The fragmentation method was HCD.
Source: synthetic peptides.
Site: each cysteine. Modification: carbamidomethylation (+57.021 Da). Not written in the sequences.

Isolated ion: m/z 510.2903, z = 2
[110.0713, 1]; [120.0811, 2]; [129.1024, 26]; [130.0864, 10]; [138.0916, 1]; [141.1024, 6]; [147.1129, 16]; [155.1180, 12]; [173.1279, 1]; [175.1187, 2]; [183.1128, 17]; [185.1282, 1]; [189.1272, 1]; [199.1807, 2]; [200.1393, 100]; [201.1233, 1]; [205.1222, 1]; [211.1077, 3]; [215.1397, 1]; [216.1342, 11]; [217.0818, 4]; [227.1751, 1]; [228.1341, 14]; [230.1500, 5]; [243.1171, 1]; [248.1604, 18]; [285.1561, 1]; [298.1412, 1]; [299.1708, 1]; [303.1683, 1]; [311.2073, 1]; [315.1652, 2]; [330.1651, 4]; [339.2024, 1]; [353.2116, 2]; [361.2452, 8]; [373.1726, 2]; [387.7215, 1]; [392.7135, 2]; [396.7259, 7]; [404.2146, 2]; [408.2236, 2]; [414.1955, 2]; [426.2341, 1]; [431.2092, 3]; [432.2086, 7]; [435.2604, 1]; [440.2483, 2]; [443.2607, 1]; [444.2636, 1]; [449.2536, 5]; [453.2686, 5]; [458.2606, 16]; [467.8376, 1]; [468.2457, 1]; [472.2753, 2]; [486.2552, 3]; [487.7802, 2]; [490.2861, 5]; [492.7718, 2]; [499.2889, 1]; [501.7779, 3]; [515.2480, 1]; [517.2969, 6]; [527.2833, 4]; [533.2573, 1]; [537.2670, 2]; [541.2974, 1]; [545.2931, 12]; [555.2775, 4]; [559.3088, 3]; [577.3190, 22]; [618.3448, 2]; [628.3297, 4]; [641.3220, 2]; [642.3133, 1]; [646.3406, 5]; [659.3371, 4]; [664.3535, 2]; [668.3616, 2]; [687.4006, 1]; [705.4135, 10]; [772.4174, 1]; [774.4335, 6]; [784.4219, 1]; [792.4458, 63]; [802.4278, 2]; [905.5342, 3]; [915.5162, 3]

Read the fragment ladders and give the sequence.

Since the precursor at m/z 510.2903 has charge 2+, its neutral mass is 1018.566 Da.

y-ion series, C-terminus onward, starting at 19.018 (water plus a proton):
y1 147.1129: +128.0951 = K
y2 248.1604: +101.0475 = T
y3 361.2452: +113.0848 = L/I
y4 490.2861: +129.0409 = E
y5 577.3190: +87.0329 = S
y6 705.4135: +128.0945 = K
y7 792.4458: +87.0323 = S
y8 905.5342: +113.0884 = L/I
Step from the final y ion to the whole peptide (MH+): 114.04 = N

Starting from a proton (1.007), the b series reads from the N-terminus:
b2 228.1341: +227.1268 = possibly A + R, or L/I + N, or Q + V
b3 315.1652: +87.0311 = S
b4 443.2607: +128.0955 = K
b6 659.3371: +216.0764 = possibly D + T, or E + S
b7 772.4174: +113.0803 = L/I
Subtract the last b ion from the whole peptide (MH+, less water): 229.15 = possibly K + T

NISKSEITK, calculated mass 1018.566 Da, is the peptide that was matched. The masses do not tell L from I, so that choice is not read from the ladders.

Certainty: high
Peaks accounted for:
147.1129,y1+
248.1604,y2+
361.2452,y3+
490.2861,y4+
577.3190,y5+
705.4135,y6+
353.2116,y6++
792.4458,y7+
396.7259,y7++
905.5342,y8+
453.2686,y8++
228.1341,b2+
315.1652,b3+
443.2607,b4+
659.3371,b6+
772.4174,b7+
129.1024,y1-H2O+
130.0864,y1-NH3+
230.1500,y2-H2O+
472.2753,y4-H2O+
559.3088,y5-H2O+
687.4006,y6-H2O+
774.4335,y7-H2O+
387.7215,y7-H2O++
444.2636,y8-H2O++
211.1077,b2-NH3+
298.1412,b3-NH3+
426.2341,b4-NH3+
641.3220,b6-H2O+
642.3133,b6-NH3+
200.1393,a2+
501.7779,p-NH3++
173.1279,int(IS-CO)
183.1128,int(IS-H2O)
201.1233,int(IS)
215.1397,int(IT)
216.1342,int(SK)
217.0818,int(SE)
285.1561,int(SKS-H2O)
303.1683,int(SKS)
330.1651,int(SEI)
432.2086,int(SKSE)
458.2606,int(KSEI)